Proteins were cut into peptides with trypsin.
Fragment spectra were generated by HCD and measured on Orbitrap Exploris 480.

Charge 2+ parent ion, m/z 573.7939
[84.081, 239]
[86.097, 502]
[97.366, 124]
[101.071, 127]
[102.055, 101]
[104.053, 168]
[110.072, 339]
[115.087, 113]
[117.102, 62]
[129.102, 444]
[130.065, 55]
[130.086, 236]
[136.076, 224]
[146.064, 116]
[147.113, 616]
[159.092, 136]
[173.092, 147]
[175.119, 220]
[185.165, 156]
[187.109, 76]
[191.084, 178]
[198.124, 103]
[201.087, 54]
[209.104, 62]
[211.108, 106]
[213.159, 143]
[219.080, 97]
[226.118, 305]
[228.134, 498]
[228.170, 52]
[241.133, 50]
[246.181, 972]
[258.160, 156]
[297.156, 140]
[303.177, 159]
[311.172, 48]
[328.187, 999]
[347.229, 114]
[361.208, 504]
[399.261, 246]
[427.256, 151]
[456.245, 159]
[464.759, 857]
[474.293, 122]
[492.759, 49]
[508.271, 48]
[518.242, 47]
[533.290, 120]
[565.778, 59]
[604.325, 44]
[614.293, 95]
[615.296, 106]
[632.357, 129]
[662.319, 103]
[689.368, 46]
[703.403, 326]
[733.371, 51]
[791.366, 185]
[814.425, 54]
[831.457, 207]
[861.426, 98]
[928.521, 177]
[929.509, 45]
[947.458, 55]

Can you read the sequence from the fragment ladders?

Precursor m/z = 573.7939, charge = 2+, neutral mass = 1145.573 Da.

y ladder as read from the C-terminus, with water plus a proton (19.018) as the base:
y1 147.113: +128.095 = K
y2 246.181: +99.068 = V
y3 347.229: +101.048 = T
y 533.290: +186.061 = a mass that would fit W, or A + D, or E + G
y 632.357: +99.067 = V
y 703.403: +71.046 = A
y 831.457: +128.054 = Q
y 928.521: +97.064 = P
From the end of the y ladder to the whole peptide (MH+): 218.06 = a mass that would fit A + M(+15.99), or M + S

The b ladder begins at 1.007 (a proton) and is read from the N-terminus:
b2 219.080: +218.073 = a mass that would fit A + M(+15.99), or M + S
b 614.293: +395.213 = an open gap

From these steps alone: {218.073}PQAV{186.061}TVK.

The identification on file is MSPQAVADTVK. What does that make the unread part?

MS accounts for the 218.073 gap (calc. 218.073).
AD accounts for the 186.061 gap (calc. 186.064).
Whole peptide: calculated 1145.575 Da, measured 1145.573.

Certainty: very high, 99%
Interpreted peaks: [(84.081, "imm(K-NH3)"), (101.071, "imm(Q)"), (104.053, "imm(M)"), (129.102, "y1-H2O"), (130.086, "y1-NH3"), (147.113, "y1"), (191.084, "a2"), (219.080, "b2"), (228.170, "y2-H2O"), (246.181, "y2"), (297.156, "internal PQA"), (347.229, "y3"), (456.245, "y9-NH3^2"), (464.759, "y9^2"), (508.271, "y10^2"), (533.290, "y5"), (614.293, "b6"), (632.357, "y6"), (703.403, "y7"), (814.425, "y8-NH3"), (831.457, "y8"), (928.521, "y9")]